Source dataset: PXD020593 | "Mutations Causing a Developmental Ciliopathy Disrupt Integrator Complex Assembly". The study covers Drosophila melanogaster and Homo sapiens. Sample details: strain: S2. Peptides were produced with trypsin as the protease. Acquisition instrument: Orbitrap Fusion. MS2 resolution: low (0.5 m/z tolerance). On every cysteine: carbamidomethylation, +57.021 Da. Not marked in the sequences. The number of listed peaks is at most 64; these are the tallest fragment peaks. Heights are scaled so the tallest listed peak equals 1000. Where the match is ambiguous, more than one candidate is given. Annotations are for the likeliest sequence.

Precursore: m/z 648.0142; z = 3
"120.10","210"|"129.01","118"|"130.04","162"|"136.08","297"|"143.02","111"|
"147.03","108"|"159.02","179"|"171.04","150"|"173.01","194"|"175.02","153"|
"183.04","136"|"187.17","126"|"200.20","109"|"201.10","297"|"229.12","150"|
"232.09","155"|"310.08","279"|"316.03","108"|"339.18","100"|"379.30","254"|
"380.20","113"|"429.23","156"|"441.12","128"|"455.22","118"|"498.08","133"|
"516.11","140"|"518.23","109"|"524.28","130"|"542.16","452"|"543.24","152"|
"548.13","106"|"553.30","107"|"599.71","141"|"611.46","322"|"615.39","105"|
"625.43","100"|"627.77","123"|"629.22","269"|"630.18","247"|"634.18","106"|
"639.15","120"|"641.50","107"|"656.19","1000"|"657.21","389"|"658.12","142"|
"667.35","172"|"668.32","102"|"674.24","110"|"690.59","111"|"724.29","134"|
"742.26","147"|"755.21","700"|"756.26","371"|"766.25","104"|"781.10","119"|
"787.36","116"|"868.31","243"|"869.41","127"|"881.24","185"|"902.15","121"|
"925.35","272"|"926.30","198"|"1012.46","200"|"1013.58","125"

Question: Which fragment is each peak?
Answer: y1 +R = 175.02, y2 +G = 232.09, y4 +YF = 542.16, y5 +N = 656.19, y6 +V = 755.21, y7 +L = 868.31, y8 +G = 925.35, y9 +S = 1012.46, b2 +LS = 201.10, b5 +SLD = 516.11, b6 +L = 629.22, b7 +L = 742.26, y5-17 = 639.15, b2-18 = 183.04, b7-18 = 724.29, a2 = 173.01, Imm-F = 120.10, Imm-Y = 136.08, y4 13C = 543.24, y6 13C = 756.26, y7 13C = 869.41, y8 13C = 926.30, y9 13C = 1013.58

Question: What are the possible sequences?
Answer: LSSLDLLSTSGLVNYFGR (almost certain)

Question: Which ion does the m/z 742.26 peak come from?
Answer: The identity of the m/z 742.26 peak is b7: the first 7 residues (LSSLDLL), charge 1+.

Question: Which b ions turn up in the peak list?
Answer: b2, b5, b6 and b7.

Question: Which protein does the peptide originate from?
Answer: Double-strand break repair protein (mre11, Q9XYZ4, Drosophila melanogaster), residues 140 to 157.